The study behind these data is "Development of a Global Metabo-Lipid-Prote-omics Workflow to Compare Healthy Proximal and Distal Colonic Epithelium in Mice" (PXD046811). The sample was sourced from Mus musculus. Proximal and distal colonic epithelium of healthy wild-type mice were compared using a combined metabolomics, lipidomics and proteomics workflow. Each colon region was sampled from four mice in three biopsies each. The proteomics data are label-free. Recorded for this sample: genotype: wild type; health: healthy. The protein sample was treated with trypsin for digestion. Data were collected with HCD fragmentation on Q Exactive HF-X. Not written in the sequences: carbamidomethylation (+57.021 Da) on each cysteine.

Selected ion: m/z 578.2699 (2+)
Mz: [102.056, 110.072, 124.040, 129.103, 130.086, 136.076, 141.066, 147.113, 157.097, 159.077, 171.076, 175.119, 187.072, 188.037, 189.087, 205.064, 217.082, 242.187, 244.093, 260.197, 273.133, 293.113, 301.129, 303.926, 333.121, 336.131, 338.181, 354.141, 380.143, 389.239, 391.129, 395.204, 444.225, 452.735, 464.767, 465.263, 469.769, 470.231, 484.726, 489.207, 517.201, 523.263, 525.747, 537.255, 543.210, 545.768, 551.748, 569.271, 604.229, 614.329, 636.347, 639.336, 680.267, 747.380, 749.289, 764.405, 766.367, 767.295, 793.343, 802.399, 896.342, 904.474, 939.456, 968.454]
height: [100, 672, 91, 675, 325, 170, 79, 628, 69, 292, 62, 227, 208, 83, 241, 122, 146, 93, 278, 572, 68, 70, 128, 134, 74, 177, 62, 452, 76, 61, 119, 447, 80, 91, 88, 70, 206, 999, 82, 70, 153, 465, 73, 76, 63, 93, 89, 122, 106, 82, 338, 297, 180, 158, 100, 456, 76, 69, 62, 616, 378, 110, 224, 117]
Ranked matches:
* SEHYSYELK | 0.99
Mods: none | Formula: C52H74N12O18 | Explained intensity: 60% | Cleavages seen: 7 of 8 | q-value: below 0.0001 | Protein: Beta-hexosaminidase subunit beta (Hexb, P20060) | Protein positions: 405-413 | Taxon: Mus musculus | Stretches of unproven order: S1-E2
Annotated peaks: imm E 102.056, imm H 110.072, y1-H2O 129.103, y1-NH3 130.086, imm Y 136.076, y1 147.113, a2 189.087, b2 217.082, y2-H2O 242.187, y2 260.197, int HY-CO 273.133, int YE 293.113, int HY 301.129, b3-H2O 336.131, b3 354.141, int SYE 380.143, y3 389.239, y7(2+) 470.231, a4 489.207, b4 517.201, y8-H2O(2+) 525.747, int YSYE 543.210, precursor-H2O(2+) 569.271, b5 604.229, y5 639.336, b6-H2O 749.289, b6 767.295, y6 802.399, b7 896.342, y7 939.456